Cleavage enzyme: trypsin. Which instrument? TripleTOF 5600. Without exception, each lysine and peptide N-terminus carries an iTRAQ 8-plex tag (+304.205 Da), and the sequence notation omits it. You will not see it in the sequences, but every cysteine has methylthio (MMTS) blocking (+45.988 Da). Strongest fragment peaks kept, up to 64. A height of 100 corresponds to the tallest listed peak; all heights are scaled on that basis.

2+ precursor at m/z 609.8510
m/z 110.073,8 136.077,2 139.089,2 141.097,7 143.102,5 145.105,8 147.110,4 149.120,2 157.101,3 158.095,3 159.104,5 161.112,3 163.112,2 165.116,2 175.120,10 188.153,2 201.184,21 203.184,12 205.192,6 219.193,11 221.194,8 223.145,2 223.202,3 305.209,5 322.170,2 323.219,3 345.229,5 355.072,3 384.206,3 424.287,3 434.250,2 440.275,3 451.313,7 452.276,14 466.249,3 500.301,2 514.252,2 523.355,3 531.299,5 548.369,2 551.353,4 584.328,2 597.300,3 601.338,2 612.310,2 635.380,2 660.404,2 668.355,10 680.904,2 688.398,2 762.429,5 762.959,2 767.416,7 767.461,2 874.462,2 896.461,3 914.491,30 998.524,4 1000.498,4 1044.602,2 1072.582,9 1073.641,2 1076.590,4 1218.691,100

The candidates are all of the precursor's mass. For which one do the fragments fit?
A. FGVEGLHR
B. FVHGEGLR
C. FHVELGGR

Final answer: B, FVHGEGLR.

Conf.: almost certain, 98%
Identified fragments: y1 at 175.120; y3 at 345.229; y5 at 531.299; y6 at 668.355; y7 at 767.416; y7++ at 384.206; b1 at 452.276; b2 at 551.353; b3 at 688.398; b5 at 874.462; b6++ at 466.249; y1-NH3 at 158.095; y5-NH3 at 514.252; a1 at 424.287; a2 at 523.355; a3 at 660.404; precursor-NH3++ at 601.338; precursor at 1218.691; imm H at 110.073